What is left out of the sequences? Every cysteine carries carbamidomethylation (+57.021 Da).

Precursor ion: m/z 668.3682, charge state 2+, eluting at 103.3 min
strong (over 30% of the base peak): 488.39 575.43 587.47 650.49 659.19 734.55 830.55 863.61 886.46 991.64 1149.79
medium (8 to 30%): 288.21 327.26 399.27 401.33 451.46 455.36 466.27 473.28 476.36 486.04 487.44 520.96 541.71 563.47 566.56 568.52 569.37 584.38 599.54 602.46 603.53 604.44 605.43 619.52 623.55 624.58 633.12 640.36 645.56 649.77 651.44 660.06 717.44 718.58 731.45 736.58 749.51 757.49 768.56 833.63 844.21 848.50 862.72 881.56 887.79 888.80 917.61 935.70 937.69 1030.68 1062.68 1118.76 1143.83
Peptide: SVSAQEFVSILR, almost certain, 99%
Theoretical neutral mass: 1334.7194 Da | Mass error: +1.8 ppm | Backbone bonds with an ion: 9 of 11 | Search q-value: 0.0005 | From protein: Sulfite reductase [NADPH] flavoprotein alpha-component (cysJ, O32214) | Position in protein: 376-387 | Order not fixed by the main ion series: S1-V2, L11-R12
Peak annotations: y2 at 288.21, y3 at 401.33, y4 at 488.39, y5 at 587.47, y6 at 734.55, y7 at 863.61, y8 at 991.64, y9 at 1062.68, y10 at 1149.79, y10^2 at 575.43, b5 at 473.28, b6 at 602.46, b7 at 749.51, b8 at 848.50, b4-18 at 327.26, b5-18 at 455.36, b6-18 at 584.38, b7-18 at 731.45, b8-18 at 830.55, b9-18 at 917.61, b10-18 at 1030.68, precursor-18^2 at 659.19

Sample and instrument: The sample comes from Bacillus subtilis subsp. subtilis str. 168. The sample: strain: 168 trp+; material: cells; extract: trypsin digest; method: LTQ Orbitrap Elite, CID. Peptides were generated by digestion with trypsin. Spectra were acquired by CID fragmentation. Fragment tolerance: 0.5 m/z.